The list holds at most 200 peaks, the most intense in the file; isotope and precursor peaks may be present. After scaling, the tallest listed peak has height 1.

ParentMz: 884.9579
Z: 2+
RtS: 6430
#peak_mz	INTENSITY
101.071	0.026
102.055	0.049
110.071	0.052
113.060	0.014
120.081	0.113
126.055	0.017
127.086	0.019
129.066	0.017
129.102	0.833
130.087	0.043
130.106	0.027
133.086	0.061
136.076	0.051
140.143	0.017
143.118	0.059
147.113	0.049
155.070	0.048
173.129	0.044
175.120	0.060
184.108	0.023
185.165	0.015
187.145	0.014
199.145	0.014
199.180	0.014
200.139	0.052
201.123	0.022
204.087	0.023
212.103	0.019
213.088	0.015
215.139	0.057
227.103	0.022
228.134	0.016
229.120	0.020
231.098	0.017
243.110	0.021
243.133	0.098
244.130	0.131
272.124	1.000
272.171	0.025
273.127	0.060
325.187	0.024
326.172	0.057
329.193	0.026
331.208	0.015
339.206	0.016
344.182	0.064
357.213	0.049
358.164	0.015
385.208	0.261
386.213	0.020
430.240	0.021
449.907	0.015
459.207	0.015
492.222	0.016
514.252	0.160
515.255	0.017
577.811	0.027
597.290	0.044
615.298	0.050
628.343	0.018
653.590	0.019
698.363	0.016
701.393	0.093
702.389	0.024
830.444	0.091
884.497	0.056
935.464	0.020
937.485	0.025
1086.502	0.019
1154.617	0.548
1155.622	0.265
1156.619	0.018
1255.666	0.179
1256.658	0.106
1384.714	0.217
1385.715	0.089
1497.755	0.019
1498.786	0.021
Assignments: 272.124 b2, 129.102 a1, 1154.617 y11, 1155.622 y11 M+1, 385.208 b3, 1384.714 y13, 1255.666 y12, 514.252 b4, 244.130 a2, 243.133 int IE, 701.393 y7, 830.444 y8, 1385.715 y13 M+1, 344.182 int IET, 273.127 b2 M+1, 175.120 y1, 326.172 int IET-H2O, 215.139 int TL, 200.139 int NL-CO, 615.298 b5, 102.055 Imm-E, 357.213 a3, 597.290 b5-H2O, 130.106 a1 M+1, 577.811 y11 2+, 329.193 y3, 272.171 y2, 325.187 int PNL, 184.108 int PN-CO, 201.123 int DI-CO, 430.240 y4, 386.213 b3 M+1, 229.120 int DI, 1497.755 b14, 212.103 int PN, 1156.619 y11 M+2, 628.343 y12 2+, 231.098 int ET, 515.255 b4 M+1, 228.134 int NL, 459.207 int DIET, 213.088 int ET-H2O, 358.164 int DIE, 187.145 int TL-CO
Best hit: [Carbamidomethyl]-VDIETPNLEGTLTGPR
ID confidence: leaning, 70%
Other contenders: another sequence or form, doubtful, 30%
Observed mass: 1767.901 Da

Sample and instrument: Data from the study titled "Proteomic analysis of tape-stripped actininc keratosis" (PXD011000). The sample was prepared from Homo sapiens. Sample details: material: skin stratum corneum (tape strip); clinical group: normal skin. Digest: trypsin. Which instrument and fragmentation? Q Exactive and HCD.